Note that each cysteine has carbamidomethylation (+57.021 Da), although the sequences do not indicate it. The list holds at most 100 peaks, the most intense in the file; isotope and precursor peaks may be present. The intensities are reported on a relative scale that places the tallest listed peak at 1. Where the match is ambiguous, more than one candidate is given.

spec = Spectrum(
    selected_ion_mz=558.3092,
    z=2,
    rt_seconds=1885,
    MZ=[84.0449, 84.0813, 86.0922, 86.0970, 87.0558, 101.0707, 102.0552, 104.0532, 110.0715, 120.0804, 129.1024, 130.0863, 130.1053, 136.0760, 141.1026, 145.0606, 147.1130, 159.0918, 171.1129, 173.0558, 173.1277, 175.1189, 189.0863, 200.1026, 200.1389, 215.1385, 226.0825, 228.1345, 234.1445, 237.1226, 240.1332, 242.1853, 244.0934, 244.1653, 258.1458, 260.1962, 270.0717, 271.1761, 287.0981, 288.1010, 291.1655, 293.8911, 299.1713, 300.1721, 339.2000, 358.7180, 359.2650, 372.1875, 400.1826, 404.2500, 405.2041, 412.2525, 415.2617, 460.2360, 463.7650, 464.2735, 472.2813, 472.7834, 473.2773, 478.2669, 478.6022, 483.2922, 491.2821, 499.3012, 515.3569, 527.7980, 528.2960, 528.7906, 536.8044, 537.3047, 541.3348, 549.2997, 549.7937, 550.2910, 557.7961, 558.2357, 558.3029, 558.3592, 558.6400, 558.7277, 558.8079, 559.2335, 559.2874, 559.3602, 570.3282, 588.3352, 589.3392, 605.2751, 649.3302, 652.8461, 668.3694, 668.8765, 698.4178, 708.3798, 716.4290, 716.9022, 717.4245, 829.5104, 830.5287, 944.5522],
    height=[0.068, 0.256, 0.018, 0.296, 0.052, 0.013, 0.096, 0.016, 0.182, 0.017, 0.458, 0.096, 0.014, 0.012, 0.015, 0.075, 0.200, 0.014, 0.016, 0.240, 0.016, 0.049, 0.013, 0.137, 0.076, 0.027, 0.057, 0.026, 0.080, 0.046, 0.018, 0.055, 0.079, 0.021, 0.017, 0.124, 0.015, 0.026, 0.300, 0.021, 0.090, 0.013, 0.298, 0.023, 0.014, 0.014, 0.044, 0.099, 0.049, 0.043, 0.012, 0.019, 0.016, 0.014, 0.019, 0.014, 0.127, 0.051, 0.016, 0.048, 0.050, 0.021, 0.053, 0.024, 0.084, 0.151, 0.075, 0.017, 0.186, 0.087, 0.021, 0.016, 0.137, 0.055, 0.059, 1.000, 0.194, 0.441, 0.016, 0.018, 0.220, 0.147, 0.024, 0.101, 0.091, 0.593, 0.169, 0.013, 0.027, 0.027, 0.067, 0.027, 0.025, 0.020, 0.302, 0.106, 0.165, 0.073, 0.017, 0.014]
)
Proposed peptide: [Carbamyl]-ENIKPSLGSK (prob. 99%)
Mods: carbamylation on the N-terminus
Chemical formula: C47H82N14O17
Theoretical neutral mass: 1114.5982 Da
Precursor error: +5.0 ppm
Share of listed intensity explained: 50%
Protein: AT-rich interactive domain-containing protein 4B (ARID4B, Q4LE39)
Location: 463-472
Protein's organism: Homo sapiens
Neutral mass: 1114.604 Da
Order not fixed by the main ion series: none
Peak assignments: 84.0449 immonium E-H2O | 84.0813 immonium K-NH3 | 86.0970 immonium L/I | 87.0558 immonium N | 102.0552 immonium E | 129.1024 y1-H2O+ | 130.0863 y1-NH3+ | 130.1053 y1-H2O+ M+1 | 145.0606 a1+ | 147.1130 y1+ | 171.1129 LG internal | 173.0558 b1+ | 200.1389 NI-CO internal | 228.1345 NI internal | 234.1445 y2+ | 240.1332 SLG-H2O internal | 242.1853 IK internal | 258.1458 SLG internal | 270.0717 b2-NH3+ | 287.0981 b2+ | 288.1010 b2+ M+1 | 291.1655 y3+ | 358.7180 y7++ | 372.1875 a3+ | 400.1826 b3+ | 404.2500 y4+ | 415.2617 y8++ | 463.7650 y9-NH3++ | 472.2813 y9++ | 472.7834 y9++ M+1 | 491.2821 y5+ | 549.2997 p-H2O++ | 549.7937 p-NH3++ | 550.2910 p-NH3++ M+1 | 558.3029 p++ | 570.3282 y6-H2O+ | 588.3352 y6+ | 589.3392 y6+ M+1 | 698.4178 y7-H2O+ | 716.4290 y7+ | 829.5104 y8+

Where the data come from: Sample origin: Homo sapiens. Sample conditions: strain: U2OS; treatment: hydroxyurea; time: 2 h; extract: His10-SUMO-2 conjugate purification (denaturing). The protease used was trypsin. Peptides were fragmented with HCD.